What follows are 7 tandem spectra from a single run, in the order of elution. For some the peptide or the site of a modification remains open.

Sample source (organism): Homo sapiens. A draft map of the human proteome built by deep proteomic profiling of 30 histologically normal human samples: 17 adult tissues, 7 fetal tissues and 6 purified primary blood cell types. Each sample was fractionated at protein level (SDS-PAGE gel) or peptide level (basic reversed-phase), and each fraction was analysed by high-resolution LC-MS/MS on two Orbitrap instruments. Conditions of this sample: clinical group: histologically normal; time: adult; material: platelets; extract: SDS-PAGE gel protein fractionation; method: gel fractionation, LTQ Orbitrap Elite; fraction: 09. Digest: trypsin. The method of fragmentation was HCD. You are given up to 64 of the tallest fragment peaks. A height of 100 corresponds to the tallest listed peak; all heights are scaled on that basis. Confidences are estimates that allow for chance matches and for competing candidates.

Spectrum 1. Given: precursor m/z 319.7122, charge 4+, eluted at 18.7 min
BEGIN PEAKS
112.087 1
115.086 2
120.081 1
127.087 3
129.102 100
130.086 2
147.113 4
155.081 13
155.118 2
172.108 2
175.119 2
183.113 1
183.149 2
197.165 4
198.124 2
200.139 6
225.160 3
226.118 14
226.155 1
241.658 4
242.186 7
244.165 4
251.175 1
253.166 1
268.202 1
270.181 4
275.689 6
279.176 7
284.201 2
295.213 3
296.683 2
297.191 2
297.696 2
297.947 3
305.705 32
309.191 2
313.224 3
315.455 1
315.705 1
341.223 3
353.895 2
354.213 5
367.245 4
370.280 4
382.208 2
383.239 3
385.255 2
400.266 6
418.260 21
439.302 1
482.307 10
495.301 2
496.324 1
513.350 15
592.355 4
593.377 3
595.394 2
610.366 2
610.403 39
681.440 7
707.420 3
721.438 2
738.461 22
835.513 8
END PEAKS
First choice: AKLKPGAPLRPK
Estimated confidence: very strong
Modifications: none
Taxon: Homo sapiens
Observed mass: 1274.820 Da
Residues whose order the peaks leave open: A1-K2
Explained peaks: 147.113: y1+ | 244.165: y2+ | 400.266: y3+ | 513.350: y4+ | 610.403: y5+ | 305.705: y5++ | 681.440: y6+ | 341.223: y6++ | 738.461: y7+ | 835.513: y8+ | 418.260: y8++ | 279.176: y8+++ | 482.307: y9++ | 241.658: y9++++ | 200.139: b2+ | 313.224: b3+ | 595.394: b6+ | 129.102: y1-H2O+ | 130.086: y1-NH3+ | 226.155: y2-H2O+ | 383.239: y3-NH3+ | 496.324: y4-NH3+ | 593.377: y5-NH3+ | 297.191: y5-NH3++ | 721.438: y7-NH3+ | 183.113: b2-NH3+ | 295.213: b3-H2O+ | 315.455: prec-NH3++++ | 127.087: int PG-CO | 155.081: int PG | 226.118: int PGA | 242.186: int KL | 354.213: int KPGA | 367.245: int PLR | 370.280: int KLK | 592.355: int PGAPLR | 112.087: imm R-NH3 | 315.705: prec-NH3++++ isotope

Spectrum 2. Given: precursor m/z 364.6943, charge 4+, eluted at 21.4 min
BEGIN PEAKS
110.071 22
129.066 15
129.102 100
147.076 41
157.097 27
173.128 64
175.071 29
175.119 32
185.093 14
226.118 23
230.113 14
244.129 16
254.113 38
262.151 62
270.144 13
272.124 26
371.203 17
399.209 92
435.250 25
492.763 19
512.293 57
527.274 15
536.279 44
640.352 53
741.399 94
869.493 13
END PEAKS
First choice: PSSLSDKTQLHSR
Estimated confidence: very strong
Modifications: none
Taxon: Homo sapiens
Observed mass: 1454.748 Da
Residues whose order the peaks leave open: P1-S2
Explained peaks: 175.119: y1+ | 262.151: y2+ | 399.209: y3+ | 512.293: y4+ | 640.352: y5+ | 741.399: y6+ | 371.203: y6++ | 869.493: y7+ | 435.250: y7++ | 492.763: y8++ | 536.279: y9++ | 185.093: b2+ | 272.124: b3+ | 527.274: y9-H2O++ | 254.113: b3-H2O+ | 157.097: a2+ | 244.129: a3+ | 147.076: int SS-CO | 175.071: int SS | 230.113: int TQ | 110.071: imm H

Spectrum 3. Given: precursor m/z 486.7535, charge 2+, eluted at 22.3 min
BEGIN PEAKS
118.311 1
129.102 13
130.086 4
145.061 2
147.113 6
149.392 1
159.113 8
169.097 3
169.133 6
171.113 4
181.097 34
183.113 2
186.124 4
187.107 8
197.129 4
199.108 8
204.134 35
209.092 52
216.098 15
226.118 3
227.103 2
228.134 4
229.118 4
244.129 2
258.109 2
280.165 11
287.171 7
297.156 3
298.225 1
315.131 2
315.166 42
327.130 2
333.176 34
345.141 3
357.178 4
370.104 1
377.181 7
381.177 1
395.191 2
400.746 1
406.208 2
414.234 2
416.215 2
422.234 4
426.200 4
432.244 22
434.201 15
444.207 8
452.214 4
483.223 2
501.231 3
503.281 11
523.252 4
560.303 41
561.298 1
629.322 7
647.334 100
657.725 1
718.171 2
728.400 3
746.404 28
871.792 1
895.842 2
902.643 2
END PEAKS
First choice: Q(deam)PVSGAVEGK
Estimated confidence: very strong
Modifications: deamidation on Q1
Taxon: Homo sapiens
Observed mass: 971.492 Da
Residues whose order the peaks leave open: none
Explained peaks: 147.113: y1+ | 204.134: y2+ | 333.176: y3+ | 432.244: y4+ | 503.281: y5+ | 560.303: y6+ | 647.334: y7+ | 746.404: y8+ | 422.234: y9++ | 227.103: b2+ | 129.102: y1-H2O+ | 130.086: y1-NH3+ | 186.124: y2-H2O+ | 187.107: y2-NH3+ | 315.166: y3-H2O+ | 414.234: y4-H2O+ | 629.322: y7-H2O+ | 209.092: b2-H2O+ | 395.191: b4-H2O+ | 452.214: b5-H2O+ | 523.252: b6-H2O+ | 199.108: a2+ | 145.061: int SG | 169.133: int PV-CO | 171.113: int AV | 197.129: int PV | 216.098: int SGA | 226.118: int VSG-H2O | 228.134: int GAV | 229.118: int VE | 244.129: int VSG | 357.178: int GAVE

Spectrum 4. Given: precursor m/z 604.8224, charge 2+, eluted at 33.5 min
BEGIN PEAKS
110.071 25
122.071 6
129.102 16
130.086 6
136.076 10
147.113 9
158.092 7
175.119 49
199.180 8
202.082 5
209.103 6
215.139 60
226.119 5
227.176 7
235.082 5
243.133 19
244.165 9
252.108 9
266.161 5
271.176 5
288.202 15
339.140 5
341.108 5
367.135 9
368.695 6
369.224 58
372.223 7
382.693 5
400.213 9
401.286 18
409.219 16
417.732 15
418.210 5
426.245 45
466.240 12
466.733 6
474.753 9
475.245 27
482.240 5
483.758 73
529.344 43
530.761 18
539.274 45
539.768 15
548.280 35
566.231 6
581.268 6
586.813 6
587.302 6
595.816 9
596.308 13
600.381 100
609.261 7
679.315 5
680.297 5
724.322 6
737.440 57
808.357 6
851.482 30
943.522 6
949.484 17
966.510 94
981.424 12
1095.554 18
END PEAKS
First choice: LEN(deam)NHAQLLR
Estimated confidence: very strong
Modifications: deamidation on N3
Taxon: Homo sapiens
Observed mass: 1207.630 Da
Residues whose order the peaks leave open: none
Explained peaks: 175.119: y1+ | 288.202: y2+ | 401.286: y3+ | 529.344: y4+ | 600.381: y5+ | 737.440: y6+ | 369.224: y6++ | 851.482: y7+ | 426.245: y7++ | 966.510: y8+ | 483.758: y8++ | 1095.554: y9+ | 548.280: y9++ | 243.133: b2+ | 609.261: b5+ | 680.297: b6+ | 808.357: b7+ | 158.092: y1-NH3+ | 271.176: y2-NH3+ | 417.732: y7-NH3++ | 949.484: y8-NH3+ | 475.245: y8-NH3++ | 539.274: y9-H2O++ | 539.768: y9-NH3++ | 215.139: a2+ | 581.268: a5+ | 595.816: prec-H2O++ | 596.308: prec-NH3++ | 199.180: int LL-CO | 209.103: int HA | 227.176: int LL | 252.108: int NH | 367.135: int N(deam)NH | 110.071: imm H

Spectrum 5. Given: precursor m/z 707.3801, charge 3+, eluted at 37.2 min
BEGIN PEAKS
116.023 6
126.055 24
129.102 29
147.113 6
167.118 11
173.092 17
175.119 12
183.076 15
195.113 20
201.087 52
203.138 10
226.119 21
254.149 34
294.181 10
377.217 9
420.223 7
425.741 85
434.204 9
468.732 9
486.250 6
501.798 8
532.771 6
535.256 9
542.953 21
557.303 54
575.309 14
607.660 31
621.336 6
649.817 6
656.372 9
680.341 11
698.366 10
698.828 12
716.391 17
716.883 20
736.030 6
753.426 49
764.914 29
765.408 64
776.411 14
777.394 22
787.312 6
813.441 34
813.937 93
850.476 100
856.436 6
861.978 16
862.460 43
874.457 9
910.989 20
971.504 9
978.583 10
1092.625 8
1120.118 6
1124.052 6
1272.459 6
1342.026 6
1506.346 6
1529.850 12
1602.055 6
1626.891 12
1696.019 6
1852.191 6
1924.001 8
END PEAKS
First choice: EAVPPPPPQN(deam)NKPPVPSTPR
Estimated confidence: weak
Runners-up: EAVPPPPPQ(deam)NNKPPVPSTPR, very weak; EAVPPPPPQNN(deam)KPPVPSTPR, very weak
The doubt is over which residue is modified.
Taxon: Homo sapiens
Observed mass: 2119.118 Da
Explained peaks, assuming the first: 175.119: y1+ | 557.303: y5+ | 656.372: y6+ | 753.426: y7+ | 377.217: y7++ | 850.476: y8+ | 425.741: y8++ | 978.583: y9+ | 1092.625: y10+ | 716.883: y13++ | 765.408: y14++ | 813.937: y15++ | 862.460: y16++ | 910.989: y17++ | 607.660: y17+++ | 201.087: b2+ | 874.457: b17++ | 183.076: b2-H2O+ | 173.092: a2+ | 167.118: int PP-CO | 195.113: int PP | 226.119: int PQ | 294.181: int VPP | 420.223: int PPPQ | 535.256: int PPPQN(deam) | 680.341: int PPQN(deam)NK

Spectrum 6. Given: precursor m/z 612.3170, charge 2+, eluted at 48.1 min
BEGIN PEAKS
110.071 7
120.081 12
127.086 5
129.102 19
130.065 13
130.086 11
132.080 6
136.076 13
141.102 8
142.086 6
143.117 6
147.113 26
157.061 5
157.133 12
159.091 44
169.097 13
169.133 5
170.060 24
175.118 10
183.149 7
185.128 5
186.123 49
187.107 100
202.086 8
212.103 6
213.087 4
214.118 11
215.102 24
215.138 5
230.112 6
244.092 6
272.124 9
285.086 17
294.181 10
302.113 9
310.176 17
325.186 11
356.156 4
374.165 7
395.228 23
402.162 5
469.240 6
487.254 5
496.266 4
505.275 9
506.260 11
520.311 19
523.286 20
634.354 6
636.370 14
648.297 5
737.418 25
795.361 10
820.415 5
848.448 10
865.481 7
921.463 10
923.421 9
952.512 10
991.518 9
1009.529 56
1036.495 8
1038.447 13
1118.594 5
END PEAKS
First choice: N(deam)VGSQTLQTFK
Estimated confidence: very strong
Modifications: deamidation on N1
Taxon: Homo sapiens
Observed mass: 1222.619 Da
Residues whose order the peaks leave open: N1-V2
Explained peaks: 147.113: y1+ | 294.181: y2+ | 395.228: y3+ | 523.286: y4+ | 636.370: y5+ | 737.418: y6+ | 865.481: y7+ | 952.512: y8+ | 1009.529: y9+ | 215.102: b2+ | 272.124: b3+ | 129.102: y1-H2O+ | 130.086: y1-NH3+ | 505.275: y4-H2O+ | 506.260: y4-NH3+ | 310.176: y5-NH3++ | 848.448: y7-NH3+ | 991.518: y9-H2O+ | 496.266: y9-H2O++ | 187.107: a2+ | 212.103: int QT-H2O | 215.138: int TL | 230.112: int QT | 374.165: int GSQT | 120.081: imm F

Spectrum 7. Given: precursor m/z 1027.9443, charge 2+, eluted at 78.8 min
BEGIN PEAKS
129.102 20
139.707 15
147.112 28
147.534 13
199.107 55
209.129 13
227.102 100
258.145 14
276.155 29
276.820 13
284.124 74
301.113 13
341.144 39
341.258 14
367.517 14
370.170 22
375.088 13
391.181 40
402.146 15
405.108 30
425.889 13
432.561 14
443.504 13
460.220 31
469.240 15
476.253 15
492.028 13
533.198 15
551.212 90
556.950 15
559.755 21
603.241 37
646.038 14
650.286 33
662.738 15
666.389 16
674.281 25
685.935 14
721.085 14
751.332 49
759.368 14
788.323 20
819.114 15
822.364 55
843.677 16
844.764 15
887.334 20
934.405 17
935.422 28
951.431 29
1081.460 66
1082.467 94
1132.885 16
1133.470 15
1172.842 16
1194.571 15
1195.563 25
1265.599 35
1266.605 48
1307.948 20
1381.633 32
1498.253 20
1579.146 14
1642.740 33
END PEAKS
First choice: DAPEGGFDAIMQATVC(cam)DEK at M+1
Estimated confidence: strong
Modifications: carbamidomethylation on C16
Taxon: Homo sapiens
Observed mass: 2053.874 Da (M+1 peak)
Residues whose order the peaks leave open: D1-A2, E4-F7, A9-I10, M11-Q12
Explained peaks: 147.112: y1+ | 276.155: y2+ | 391.181: y3+ | 551.212: y4+ | 650.286: y5+ | 751.332: y6+ | 822.364: y7+ | 1081.460: y9+ | 1265.599: y11+ | 934.405: y17++ | 284.124: b3+ | 674.281: b7+ | 129.102: y1-H2O+ | 258.145: y2-H2O+ | 533.198: y4-H2O+ | 341.144: int PEGG | 405.108: int C(cam)DE | 603.241: int PEGGFD | 1082.467: y9+ isotope | 1266.605: y11+ isotope